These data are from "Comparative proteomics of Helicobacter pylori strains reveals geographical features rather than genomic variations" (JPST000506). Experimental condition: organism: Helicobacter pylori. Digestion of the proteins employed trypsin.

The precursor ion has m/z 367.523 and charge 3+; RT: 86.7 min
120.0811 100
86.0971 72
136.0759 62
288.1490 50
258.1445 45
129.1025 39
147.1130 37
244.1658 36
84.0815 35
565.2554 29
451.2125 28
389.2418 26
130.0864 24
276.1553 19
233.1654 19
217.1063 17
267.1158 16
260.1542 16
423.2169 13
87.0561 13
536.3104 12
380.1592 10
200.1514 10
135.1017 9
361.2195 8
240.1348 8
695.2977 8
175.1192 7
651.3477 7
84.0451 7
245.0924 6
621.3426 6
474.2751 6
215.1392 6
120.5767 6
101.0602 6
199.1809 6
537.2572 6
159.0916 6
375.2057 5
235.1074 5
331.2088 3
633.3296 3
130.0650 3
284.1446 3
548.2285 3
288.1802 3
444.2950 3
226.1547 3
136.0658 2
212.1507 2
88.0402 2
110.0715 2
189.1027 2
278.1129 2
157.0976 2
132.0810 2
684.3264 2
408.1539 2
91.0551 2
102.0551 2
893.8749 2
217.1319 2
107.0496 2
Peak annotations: 147.1130 = y1+; 276.1553 = y2+; 389.2418 = y3+; 536.3104 = y4+; 288.1490 = b2+; 451.2125 = b3+; 565.2554 = b4+; 129.1025 = y1-H2O+; 130.0864 = y1-NH3+; 258.1445 = y2-H2O+; 633.3296 = y5-NH3+; 136.0658 = b2-NH3++; 217.1063 = b3-H2O++; 548.2285 = b4-NH3+; 695.2977 = b5-NH3+; 260.1542 = a2+; 423.2169 = a3+; 537.2572 = a4+; 278.1129 = internal-YN; 375.2057 = internal-NFL; 84.0451 = E-H2O immonium; 84.0815 = K-NH3 immonium; 86.0971 = L/I immonium; 87.0561 = N immonium; 102.0551 = E immonium; 120.0811 = F immonium; 136.0759 = Y immonium
Potential peptides:
1. RMYNFLEK: 99%
Mods: none
Explained intensity: 75%
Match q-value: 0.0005
Protein match: Large ribosomal subunit protein uL5 (rplE, P56033)
Organism: Helicobacter pylori
Precursor neutral mass: 1099.547 Da
Order not fixed by the main ion series: R1-M2